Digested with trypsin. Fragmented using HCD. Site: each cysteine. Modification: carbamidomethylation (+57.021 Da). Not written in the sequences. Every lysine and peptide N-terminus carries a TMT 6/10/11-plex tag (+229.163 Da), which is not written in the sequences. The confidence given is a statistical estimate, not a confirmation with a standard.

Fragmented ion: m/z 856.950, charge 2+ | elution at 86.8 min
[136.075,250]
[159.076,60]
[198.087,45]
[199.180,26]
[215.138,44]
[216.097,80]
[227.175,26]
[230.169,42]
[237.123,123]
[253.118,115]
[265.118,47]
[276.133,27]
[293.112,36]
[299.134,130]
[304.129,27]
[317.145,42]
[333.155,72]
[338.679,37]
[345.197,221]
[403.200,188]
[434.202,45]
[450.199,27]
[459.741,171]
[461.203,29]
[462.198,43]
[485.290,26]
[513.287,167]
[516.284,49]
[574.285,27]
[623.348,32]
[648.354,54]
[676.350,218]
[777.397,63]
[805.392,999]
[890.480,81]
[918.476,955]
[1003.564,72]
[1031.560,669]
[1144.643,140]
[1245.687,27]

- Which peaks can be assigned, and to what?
  136.08 (immonium Y); 159.08 (int TG); 198.09 (int TGG-H2O); 199.18 (int LL-CO); 215.14 (int IT); 216.10 (int TGG); 227.18 (int LL); 230.17 (whole tag); 237.12 (int TY-CO); 253.12 (y2); 265.12 (int TY); 293.11 (int YE); 317.15 (int TGGT); 345.20 (b1); 450.20 (y5-H2O); 461.20 (int PAYE); 485.29 (a3); 513.29 (b3); 574.29 (int PAYEL); 648.35 (a4); 676.35 (b4); 777.40 (a5); 805.39 (b5); 890.48 (a6); 918.48 (b6); 1003.56 (a7); 1031.56 (b7); 1144.64 (b8); 1245.69 (b9)

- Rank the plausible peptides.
  DPAYELLITGGTYA
Reliability: high, 99%